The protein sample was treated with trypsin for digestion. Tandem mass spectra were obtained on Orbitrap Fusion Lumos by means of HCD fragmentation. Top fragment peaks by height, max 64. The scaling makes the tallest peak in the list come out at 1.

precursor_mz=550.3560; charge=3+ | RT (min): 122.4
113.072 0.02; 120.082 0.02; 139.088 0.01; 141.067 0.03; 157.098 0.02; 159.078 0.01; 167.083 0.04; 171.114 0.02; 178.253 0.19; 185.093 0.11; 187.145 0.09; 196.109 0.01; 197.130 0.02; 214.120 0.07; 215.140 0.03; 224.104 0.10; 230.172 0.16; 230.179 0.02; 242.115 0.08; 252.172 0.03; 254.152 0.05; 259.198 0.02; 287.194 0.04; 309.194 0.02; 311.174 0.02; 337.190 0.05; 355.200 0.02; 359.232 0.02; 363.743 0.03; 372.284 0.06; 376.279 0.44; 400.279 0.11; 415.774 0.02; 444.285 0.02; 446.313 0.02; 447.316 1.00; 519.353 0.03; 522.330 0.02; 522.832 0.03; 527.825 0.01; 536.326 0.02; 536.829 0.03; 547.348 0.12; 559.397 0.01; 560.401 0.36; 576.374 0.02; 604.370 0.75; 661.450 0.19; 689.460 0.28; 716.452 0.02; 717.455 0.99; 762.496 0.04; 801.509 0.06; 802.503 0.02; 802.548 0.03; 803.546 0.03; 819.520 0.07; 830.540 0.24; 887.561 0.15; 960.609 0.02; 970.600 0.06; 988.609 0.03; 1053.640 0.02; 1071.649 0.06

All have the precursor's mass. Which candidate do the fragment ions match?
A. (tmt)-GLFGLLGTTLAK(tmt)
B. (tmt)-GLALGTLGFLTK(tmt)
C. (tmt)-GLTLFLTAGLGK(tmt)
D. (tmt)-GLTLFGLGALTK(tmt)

A, (tmt)-GLFGLLGTTLAK(tmt). Count the b and y ions that match: 14 for A, 3 for B, 3 for C and 5 for D.

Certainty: 0.99
What each peak is: Imm-F (120.082); internal GT-18 (141.067); internal GT (159.078); internal GL (171.114); internal TL-28 (187.145); internal TL-18 (197.130); internal TL (215.140); cleaved tag (230.172); a1 (259.198); b1 (287.194); a2 (372.284); y1 (376.279); b2 (400.279); y2 (447.316); a3 (519.353); b3 (547.348); y3 (560.401); a4 (576.374); b4 (604.370); y4 (661.450); a5 (689.460); b5 (717.455); y5 (762.496); y6-18 (801.509); a6 (802.548); a6 13C (803.546); y6 (819.520); b6 (830.540); b7 (887.561); a8 (960.609); b8-18 (970.600); b8 (988.609); b9-18 (1071.649)